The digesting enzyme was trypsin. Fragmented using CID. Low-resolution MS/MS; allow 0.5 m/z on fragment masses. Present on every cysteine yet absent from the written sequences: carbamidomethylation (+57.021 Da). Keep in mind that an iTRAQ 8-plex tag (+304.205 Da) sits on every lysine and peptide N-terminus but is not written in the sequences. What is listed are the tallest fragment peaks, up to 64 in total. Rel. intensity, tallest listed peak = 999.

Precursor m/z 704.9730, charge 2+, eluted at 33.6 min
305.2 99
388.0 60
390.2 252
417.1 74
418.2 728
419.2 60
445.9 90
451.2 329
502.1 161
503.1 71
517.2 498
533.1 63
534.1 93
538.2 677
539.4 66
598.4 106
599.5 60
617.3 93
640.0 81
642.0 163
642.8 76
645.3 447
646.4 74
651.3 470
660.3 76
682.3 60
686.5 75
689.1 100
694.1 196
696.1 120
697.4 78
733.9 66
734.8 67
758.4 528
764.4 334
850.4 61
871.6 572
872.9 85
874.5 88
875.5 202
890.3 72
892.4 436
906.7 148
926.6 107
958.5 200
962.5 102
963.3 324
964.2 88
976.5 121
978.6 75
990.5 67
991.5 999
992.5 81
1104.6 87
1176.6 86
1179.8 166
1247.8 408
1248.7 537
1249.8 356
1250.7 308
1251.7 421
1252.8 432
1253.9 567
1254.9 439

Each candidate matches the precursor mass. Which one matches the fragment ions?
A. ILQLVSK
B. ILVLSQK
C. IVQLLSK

C, sequence IVQLLSK. Number of matched b and y ions: 6 for A, 5 for B and 12 for C.

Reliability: near certain, 99%
Fragment annotation:
991.5: y6
418.2: b1
538.2: y2
871.6: b5
758.4: b4
517.2: b2
651.3: y3
645.3: b3
892.4: y5
764.4: y4
451.2: y1
390.2: a1
875.5: y5-NH3
958.5: b6
696.1: precursor-H2O^2+
617.3: a3
874.5: y5-H2O
992.5: y6 isotope
646.4: b3 isotope
419.2: b1 isotope